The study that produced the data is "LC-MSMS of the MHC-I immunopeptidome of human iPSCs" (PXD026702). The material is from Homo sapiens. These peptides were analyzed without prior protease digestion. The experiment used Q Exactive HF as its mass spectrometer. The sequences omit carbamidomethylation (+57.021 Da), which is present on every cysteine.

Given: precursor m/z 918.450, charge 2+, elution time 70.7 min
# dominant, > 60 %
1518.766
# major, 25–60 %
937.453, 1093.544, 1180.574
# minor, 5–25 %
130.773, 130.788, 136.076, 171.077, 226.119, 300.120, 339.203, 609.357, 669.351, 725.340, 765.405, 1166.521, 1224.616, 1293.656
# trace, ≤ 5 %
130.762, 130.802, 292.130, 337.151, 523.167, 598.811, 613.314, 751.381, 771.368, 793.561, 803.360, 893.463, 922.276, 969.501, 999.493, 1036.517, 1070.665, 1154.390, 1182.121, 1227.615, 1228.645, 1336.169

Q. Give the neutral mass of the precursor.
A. 1834.885 Da [(m/z − 1.00728) × 2].

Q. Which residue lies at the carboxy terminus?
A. Residue: tyrosine (Y).

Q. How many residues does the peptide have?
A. A total of 16 residues.

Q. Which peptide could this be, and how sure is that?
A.
1. STEPQLSGVGDRQWLY | 99%

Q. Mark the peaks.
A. 765.405: y5, 937.453: y7 +GD, 1036.517: y8 +V, 1093.544: y9 +G, 1180.574: y10 +S, 1293.656: y11 +L, 1518.766: y13 +PQ, 771.368: b14++, 751.381: y13-NH3++, 171.077: b2-H2O, 300.120: b3-H2O, 725.340: b7-H2O, 226.119: PQ internal, 339.203: PQL internal, 136.076: imm Y

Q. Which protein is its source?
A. Thymus-specific serine protease (PRSS16, Q9NQE7), residues 360 to 375.

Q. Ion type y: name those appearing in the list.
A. y5, y7, y8, y9, y10, y11 and y13.